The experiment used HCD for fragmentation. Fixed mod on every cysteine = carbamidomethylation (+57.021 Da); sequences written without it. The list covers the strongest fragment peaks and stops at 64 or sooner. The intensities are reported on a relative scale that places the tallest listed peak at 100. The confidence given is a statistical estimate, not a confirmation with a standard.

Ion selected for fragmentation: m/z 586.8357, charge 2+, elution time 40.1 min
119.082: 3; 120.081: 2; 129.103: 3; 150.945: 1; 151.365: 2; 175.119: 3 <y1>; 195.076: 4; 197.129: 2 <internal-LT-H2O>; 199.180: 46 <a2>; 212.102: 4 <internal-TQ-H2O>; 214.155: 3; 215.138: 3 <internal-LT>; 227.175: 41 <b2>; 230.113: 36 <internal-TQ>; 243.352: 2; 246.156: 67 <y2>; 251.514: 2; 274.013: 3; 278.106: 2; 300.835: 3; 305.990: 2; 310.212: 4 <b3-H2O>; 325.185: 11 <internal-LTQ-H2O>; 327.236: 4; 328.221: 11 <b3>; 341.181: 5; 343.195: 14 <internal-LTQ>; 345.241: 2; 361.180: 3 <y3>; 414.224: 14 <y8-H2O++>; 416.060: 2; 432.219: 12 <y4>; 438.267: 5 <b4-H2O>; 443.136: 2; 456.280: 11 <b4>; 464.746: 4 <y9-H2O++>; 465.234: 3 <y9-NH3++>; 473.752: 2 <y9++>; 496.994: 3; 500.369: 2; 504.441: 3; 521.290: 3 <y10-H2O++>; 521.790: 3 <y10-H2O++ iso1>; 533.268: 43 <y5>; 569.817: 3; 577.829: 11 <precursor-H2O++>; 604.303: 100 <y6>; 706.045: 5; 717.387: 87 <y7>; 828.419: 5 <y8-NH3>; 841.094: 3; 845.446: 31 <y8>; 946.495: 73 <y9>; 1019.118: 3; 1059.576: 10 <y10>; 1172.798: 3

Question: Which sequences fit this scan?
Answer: ILTQLATADAR (prob. 0.99)

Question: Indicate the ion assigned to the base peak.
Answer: At m/z 604.303: y6, corresponding to the last 6 residues (ATADAR), charge 1+.